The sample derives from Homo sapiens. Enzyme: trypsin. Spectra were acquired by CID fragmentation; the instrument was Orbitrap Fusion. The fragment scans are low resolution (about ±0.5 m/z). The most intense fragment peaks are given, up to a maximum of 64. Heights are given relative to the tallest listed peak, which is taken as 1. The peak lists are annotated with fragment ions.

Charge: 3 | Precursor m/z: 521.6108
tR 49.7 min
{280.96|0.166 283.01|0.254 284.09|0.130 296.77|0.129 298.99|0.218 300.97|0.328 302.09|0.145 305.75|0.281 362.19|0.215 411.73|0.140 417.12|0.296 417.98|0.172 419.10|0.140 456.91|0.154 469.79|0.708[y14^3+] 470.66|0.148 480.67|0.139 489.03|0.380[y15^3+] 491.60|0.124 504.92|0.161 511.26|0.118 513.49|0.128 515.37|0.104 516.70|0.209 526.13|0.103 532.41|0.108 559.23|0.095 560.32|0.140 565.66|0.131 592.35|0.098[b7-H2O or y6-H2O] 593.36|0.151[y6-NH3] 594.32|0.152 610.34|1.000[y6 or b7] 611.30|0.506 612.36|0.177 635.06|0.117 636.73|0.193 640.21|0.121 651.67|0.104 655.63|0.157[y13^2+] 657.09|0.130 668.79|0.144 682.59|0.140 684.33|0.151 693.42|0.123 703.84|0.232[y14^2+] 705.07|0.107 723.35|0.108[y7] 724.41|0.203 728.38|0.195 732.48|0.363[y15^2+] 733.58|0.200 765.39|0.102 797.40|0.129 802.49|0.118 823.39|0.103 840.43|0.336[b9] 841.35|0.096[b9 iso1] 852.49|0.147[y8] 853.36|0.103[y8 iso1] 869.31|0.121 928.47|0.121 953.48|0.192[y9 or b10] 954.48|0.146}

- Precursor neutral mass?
  1561.811 Da; that is (m/z − 1.00728) times 3.

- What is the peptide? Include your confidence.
    VGPGGEITELPASAHK 0.99

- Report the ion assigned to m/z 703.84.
  That's y14^2+ at m/z 703.84, in other words the last 14 residues (PGGEITELPASAHK), charge 2+.

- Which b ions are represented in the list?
  b9.

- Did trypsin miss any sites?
  No site was missed.